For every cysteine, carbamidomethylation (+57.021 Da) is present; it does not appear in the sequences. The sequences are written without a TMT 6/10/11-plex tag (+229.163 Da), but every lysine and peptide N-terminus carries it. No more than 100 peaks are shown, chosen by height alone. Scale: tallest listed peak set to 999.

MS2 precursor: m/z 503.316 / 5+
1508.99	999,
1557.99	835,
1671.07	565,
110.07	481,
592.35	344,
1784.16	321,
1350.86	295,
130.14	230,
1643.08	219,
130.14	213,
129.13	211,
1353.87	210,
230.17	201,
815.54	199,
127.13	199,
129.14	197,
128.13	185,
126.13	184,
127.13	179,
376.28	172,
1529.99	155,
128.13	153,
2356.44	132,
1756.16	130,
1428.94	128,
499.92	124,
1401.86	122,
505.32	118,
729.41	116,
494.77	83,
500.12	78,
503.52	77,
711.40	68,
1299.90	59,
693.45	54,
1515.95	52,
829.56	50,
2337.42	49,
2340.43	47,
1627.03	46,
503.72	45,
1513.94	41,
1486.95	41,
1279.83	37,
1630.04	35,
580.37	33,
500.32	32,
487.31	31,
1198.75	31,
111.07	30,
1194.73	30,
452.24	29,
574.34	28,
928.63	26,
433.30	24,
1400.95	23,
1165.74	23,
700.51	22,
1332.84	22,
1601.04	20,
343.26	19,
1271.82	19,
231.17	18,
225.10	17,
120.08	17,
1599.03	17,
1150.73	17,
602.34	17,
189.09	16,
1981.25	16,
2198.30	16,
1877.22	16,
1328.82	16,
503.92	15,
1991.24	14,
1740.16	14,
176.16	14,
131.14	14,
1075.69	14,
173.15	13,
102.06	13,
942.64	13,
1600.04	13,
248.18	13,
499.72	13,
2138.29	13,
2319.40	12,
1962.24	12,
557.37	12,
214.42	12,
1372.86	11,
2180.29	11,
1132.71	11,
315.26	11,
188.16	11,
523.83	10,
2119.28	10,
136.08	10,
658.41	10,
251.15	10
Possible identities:
- LKEIKEELLHSEK 99%
Mods: only the fixed ones | Molecular formula: C103[13C]16H202N22[15N]4O31 | Matched intensity: 66% | Bond coverage: 12 of 12
Fragment ions:
mz,ion
102.06,Imm-E
110.07,Imm-H
111.07,Imm-H iso1
126.13,reporter ion
127.13,reporter ion
127.13,reporter ion
128.13,reporter ion
128.13,reporter ion
129.13,reporter ion
129.14,reporter ion
130.14,reporter ion
130.14,reporter ion
131.14,reporter ion
225.10,int. HS
230.17,intact tag
231.17,intact tag iso1
251.15,int. LH
315.26,a1
343.26,b1
376.28,y1
487.31,y2-18
499.72,parent-18^5+
499.92,parent-17^5+
500.12,parent-17^5+ iso1
500.32,parent-17^5+ iso2
505.32,y2
574.34,y3-18
592.35,y3
700.51,b2
711.40,y4-18
729.41,y4
829.56,b3
942.64,b4
1299.90,b5
1400.95,a6
1428.94,b6
1529.99,a7
1557.99,b7
1643.08,a8
1671.07,b8
1756.16,a9
1784.16,b9
2119.28,b12-18

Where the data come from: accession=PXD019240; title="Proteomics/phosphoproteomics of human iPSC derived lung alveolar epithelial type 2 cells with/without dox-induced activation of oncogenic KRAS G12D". The specimen is from Homo sapiens. Recorded for this sample: strain: iPSC line with NKX2-1 GFP and SFTPC tdTomato reporters; material: iPSC-derived alveolar epithelial type 2 cells; genotype: doxycycline-inducible KRAS G12D in AAVS1; extract: whole proteome; tmt mix: doxycycline vs vehicle. Enzymatic digestion was performed using trypsin. Data were collected on Q Exactive HF-X. Processing: isotope clusters collapsed and converted to charge 1; other peaks left as measured.